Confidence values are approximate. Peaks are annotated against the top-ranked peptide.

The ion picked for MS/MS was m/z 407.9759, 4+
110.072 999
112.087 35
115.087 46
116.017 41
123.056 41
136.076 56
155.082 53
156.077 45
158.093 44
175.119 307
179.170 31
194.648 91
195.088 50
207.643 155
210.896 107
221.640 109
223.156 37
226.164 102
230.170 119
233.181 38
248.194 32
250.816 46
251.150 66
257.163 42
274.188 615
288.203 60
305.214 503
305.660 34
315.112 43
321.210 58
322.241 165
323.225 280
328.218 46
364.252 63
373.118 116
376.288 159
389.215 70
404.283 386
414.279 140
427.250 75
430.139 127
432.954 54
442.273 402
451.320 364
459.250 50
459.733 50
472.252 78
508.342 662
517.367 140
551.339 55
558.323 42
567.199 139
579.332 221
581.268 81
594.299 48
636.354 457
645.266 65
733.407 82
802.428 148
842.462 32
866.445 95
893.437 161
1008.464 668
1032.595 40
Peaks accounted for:
110.072	immonium H
1008.464	b6
508.342	y2
305.214	whole tag
636.354	b3
442.273	b1
451.320	y1
579.332	b2
893.437	b5
414.279	a1
430.139	internal-GPC[Carbamidomethyl]D
373.118	internal-PC[Carbamidomethyl]D
221.640	b1++
226.164	y1++
733.407	b4
551.339	a2
155.082	internal-GP
195.088	internal-HG
315.112	internal-GPC[Carbamidomethyl]
Putative peptide: [TMTpro]-HHGPC[Carbamidomethyl]DLGK[TMTpro] (0.99)
Modified residues: a TMTpro tag on the N-terminus, carbamidomethylation on C5 and a TMTpro tag on K9 | Molecular formula: C58[13C]14H115N17[15N]4O19S | Calculated monoisotopic mass: 1627.8750 Da | Share of listed intensity explained: 54% | Backbone bonds with an ion: 8 of 8 | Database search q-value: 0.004 | Species: Python bivittatus | Precursor neutral mass: 1627.874 Da | Order not shown by the fragments: none

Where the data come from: The sample was prepared from Python bivittatus. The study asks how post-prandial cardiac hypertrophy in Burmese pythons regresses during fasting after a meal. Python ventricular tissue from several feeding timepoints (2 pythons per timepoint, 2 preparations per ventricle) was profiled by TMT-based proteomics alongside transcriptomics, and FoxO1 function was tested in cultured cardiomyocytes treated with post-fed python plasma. The sample: material: heart ventricle tissue; mixed: pooled feeding timepoints (TMT multiplex). Protein cleavage by trypsin. Acquisition instrument: Q Exactive HF-X. The peak lists were processed by MaxQuant, which moves fragments of known charge to their 1+ m/z.